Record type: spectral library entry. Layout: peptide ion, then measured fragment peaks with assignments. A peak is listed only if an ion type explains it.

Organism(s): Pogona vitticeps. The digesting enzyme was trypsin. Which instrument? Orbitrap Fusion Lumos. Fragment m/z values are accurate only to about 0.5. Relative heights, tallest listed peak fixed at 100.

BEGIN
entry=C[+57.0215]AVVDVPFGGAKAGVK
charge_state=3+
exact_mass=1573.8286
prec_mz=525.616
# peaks
(204.17,22) "a2"
(232.13,26) "b2"
(331.28,28) "b3"
(466.39,100) "y10++"
(545.36,27) "b5"
(573.56,25) "y12++ or y6"
(622.81,31) "y13++"
(630.49,26) "y7"
(644.47,25) "b6"
(687.51,65) "y8"
(834.50,36) "y9"
(931.55,94) "y10"
END
Match probability: 0.99

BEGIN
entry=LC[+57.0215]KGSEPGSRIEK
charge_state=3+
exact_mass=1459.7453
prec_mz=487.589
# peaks
(246.19,6) "a2"
(274.20,15) "b2"
(384.81,10) "y7-H2O++"
(394.09,73) "y7++"
(402.29,8) "b3"
(458.20,8) "y8++"
(481.93,19) "precursor-H2O+++"
(521.50,11) "y10-H2O++"
(530.51,46) "y10++"
(585.56,17) "y11-H2O++"
(594.55,100) "y11++"
(632.41,6) "y5"
(674.53,45) "y12++"
(689.46,17) "y6"
(769.52,6) "y7-NH3"
(786.50,55) "y7"
(1041.55,7) "y10-H2O"
(1059.53,22) "y10"
END
Match probability: 0.99

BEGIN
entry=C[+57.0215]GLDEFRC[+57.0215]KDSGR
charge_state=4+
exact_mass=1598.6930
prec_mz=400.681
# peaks
(319.33,25) "y3"
(342.77,17) "y8+++"
(385.70,13) "y9+++"
(396.50,12) "precursor-H2O++++"
(424.19,44) "y10+++"
(434.33,17) "y4"
(480.57,8) "y12+++"
(513.26,23) "y8++"
(578.01,27) "y9++"
(635.50,100) "y10++"
END
Match probability: 0.99

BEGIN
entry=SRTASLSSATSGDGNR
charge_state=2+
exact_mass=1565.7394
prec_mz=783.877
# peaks
(175.27,4) "y1"
(227.24,4) "b2-NH3"
(244.23,3) "b2"
(346.27,44) "y3"
(616.40,4) "b6"
(662.40,3) "y14++"
(703.47,5) "b7"
(706.43,3) "y7"
(774.88,25) "precursor-H2O++"
(861.50,5) "b9"
(864.44,8) "y9"
(951.45,15) "y10"
(962.54,7) "b10"
(1049.62,5) "b11"
(1064.55,7) "y11"
(1106.59,3) "b12"
(1151.59,9) "y12"
(1203.68,3) "b13-H2O"
(1221.59,100) "b13"
(1278.62,3) "b14"
(1323.62,19) "y14"
(1392.68,12) "b15"
END
Match probability: 0.99